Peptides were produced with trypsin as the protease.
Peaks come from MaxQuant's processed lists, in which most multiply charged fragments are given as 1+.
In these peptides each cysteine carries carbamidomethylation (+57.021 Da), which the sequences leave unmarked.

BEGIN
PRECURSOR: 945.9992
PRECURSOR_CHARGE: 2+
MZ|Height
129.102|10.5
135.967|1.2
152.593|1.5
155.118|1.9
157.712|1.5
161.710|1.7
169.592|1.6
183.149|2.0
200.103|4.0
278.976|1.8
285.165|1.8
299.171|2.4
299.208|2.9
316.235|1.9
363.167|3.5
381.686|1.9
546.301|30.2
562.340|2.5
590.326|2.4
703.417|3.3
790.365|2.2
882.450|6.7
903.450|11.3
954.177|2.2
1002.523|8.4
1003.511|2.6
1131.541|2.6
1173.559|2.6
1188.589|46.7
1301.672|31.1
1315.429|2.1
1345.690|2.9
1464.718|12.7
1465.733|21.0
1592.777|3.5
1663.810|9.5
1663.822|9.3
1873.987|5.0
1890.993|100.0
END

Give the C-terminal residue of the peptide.
K, that is, lysine.

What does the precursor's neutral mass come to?
(m/z − 1.00728) × 2 = 1889.984 Da.

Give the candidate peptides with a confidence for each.
KVAQYLGEVLEDQRDK [0.99]

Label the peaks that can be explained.
y1-H2O+ 129.102 | int(AQ) 200.103 | int(QR) 285.165 | int(VAQ) 299.171 | b3+ 299.208 | int(AQY) 363.167 | y4+ 546.301 | b5+ 590.326 | b6+ 703.417 | y6+ 790.365 | y7+ 903.450 | y8+ 1002.523 | y10+ 1188.589 | y11+ 1301.672 | b12+ 1345.690 | y12+ 1464.718 | y12+ isotope 1465.733 | y13+ 1592.777 | y14+ 1663.822 | p+ 1890.993

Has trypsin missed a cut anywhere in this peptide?
2, namely after K1 and R14.